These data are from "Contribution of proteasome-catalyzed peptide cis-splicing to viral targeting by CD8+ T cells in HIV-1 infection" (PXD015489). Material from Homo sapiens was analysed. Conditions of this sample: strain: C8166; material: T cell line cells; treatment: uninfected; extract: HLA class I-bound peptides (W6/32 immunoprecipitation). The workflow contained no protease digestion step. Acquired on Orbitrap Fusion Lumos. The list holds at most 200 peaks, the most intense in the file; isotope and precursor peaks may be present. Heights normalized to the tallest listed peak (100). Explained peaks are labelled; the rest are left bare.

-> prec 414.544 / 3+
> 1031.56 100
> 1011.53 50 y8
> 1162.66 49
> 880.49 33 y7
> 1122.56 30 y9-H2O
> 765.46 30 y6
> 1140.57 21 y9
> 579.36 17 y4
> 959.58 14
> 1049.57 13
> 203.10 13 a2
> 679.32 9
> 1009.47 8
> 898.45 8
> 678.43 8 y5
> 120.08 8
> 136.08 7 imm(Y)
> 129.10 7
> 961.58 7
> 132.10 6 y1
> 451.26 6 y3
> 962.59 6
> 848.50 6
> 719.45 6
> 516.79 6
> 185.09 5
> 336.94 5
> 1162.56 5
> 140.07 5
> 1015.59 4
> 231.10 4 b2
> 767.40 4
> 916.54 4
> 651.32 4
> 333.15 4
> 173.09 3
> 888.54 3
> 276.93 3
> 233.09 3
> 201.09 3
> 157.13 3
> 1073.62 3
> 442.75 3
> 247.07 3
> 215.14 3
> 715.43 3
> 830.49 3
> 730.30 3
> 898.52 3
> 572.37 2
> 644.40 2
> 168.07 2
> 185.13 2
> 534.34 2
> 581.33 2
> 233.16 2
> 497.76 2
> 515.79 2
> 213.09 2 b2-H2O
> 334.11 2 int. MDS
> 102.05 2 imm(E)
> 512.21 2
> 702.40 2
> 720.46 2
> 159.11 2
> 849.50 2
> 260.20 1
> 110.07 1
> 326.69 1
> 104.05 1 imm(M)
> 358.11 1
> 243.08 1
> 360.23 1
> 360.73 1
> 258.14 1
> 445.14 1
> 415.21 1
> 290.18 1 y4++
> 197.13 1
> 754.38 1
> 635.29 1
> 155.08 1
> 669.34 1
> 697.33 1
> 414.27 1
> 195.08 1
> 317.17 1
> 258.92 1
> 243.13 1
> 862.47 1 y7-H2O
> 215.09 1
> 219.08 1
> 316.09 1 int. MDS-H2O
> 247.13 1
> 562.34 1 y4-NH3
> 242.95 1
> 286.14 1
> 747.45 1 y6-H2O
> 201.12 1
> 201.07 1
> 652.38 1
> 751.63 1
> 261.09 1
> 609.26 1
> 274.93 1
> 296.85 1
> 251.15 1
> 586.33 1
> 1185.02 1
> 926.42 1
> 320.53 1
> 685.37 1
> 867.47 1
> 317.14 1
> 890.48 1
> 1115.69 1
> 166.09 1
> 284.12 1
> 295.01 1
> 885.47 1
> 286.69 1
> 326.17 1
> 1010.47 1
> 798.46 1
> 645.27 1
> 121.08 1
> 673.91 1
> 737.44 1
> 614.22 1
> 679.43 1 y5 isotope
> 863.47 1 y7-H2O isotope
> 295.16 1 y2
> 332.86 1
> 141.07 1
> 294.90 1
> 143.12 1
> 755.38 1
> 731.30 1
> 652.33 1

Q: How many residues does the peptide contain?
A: Residues: 10.

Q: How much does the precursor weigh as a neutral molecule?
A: It is 1240.610 Da, since (m/z − 1.00728) × 3 gives that value.

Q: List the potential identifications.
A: TEMDSVKRYL (99%)

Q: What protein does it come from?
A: Epiplakin (EPPK1, P58107), residues 2747 to 2756.

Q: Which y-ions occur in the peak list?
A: y1, y2, y3, y4, y5, y6, y7, y8 and y9.

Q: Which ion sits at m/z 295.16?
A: m/z 295.16 is assigned as y2, that is, the last 2 residues (YL), charge 1+.